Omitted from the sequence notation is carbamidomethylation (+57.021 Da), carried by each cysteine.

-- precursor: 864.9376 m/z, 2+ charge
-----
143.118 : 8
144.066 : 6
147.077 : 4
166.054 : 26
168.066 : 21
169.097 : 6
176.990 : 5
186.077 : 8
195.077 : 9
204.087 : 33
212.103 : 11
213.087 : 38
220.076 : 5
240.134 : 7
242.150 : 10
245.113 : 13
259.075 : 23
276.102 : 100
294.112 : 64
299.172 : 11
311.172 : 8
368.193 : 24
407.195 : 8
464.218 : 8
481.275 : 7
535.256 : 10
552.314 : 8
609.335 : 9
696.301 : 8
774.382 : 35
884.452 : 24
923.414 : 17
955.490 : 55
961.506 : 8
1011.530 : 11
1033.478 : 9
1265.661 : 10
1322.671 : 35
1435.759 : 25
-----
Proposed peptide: LKTGSAYYAPAAAGIQM(ox), highly likely, 90%
Modified residues: oxidation on M17
Calculated mass: 1727.8553 Da
Matched intensity: 65%
Taxon: Francisella tularensis
Neutral mass: 1727.861 Da
Order taken from the database: L1-Y8, P10-A12
Explained peaks: 166.054 y_1; 294.112 y_2; 407.195 y_3; 464.218 y_4; 535.256 y_5; 774.382 y_8; 884.452 b_8; 955.490 b_9; 1265.661 b_13; 1322.671 b_14; 1435.759 b_15; 276.102 y_2-H2O; 169.097 int(AP); 240.134 int(APA); 242.150 int(IQ); 299.172 int(GIQ); 311.172 int(APAA); 368.193 int(PAAAG); 481.275 int(PAAAGI)

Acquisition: These are peptides measured without any protease digest. Mass spectrometer used: Q Exactive.